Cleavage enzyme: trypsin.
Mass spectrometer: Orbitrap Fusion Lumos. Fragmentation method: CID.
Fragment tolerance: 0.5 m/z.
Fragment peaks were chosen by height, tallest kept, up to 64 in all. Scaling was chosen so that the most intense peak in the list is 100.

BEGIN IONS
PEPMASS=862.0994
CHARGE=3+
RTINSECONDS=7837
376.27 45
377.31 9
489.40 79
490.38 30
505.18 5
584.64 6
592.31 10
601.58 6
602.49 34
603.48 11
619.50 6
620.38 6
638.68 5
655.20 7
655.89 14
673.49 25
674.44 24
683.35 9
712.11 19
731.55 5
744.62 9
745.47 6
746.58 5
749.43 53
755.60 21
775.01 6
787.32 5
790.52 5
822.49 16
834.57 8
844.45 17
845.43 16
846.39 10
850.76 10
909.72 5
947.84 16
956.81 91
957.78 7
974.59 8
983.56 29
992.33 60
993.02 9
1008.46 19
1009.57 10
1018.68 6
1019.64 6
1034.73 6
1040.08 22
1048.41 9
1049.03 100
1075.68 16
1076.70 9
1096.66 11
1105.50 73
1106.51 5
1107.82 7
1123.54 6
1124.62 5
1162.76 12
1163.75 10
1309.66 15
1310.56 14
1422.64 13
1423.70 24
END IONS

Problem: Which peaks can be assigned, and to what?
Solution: 376.27 (y1), 489.40 (y2), 602.49 (y3), 673.49 (y4), 744.62 (y5), 1018.68 (y7), 1075.68 (y8), 1162.76 (y9), 638.68 (y10^2+), 731.55 (y12^2+), 592.31 (b3), 822.49 (b5), 1008.46 (b7), 1123.54 (b8), 1309.66 (b10), 1422.64 (b11), 712.11 (b11^2+), 755.60 (b12^2+), 956.81 (b16^2+), 992.33 (b17^2+), 1048.41 (b18^2+), 775.01 (b13-H2O^2+), 1105.50 (b19^2+ or b8-H2O), 377.31 (y1 M+1), 490.38 (y2 M+1), 603.48 (y3 M+1), 745.47 (y5 M+1), 1009.57 (b7 M+1), 1076.70 (y8 M+1), 1124.62 (b8 M+1), 1163.75 (y9 M+1), 1310.56 (b10 M+1)

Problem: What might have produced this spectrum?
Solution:
1. (+229.16)-C(+57.02)MATESVDGELSGC(+57.02)NAAILK(+229.16) (confident, 99%)

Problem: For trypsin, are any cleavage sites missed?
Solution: Missed cleavages: none.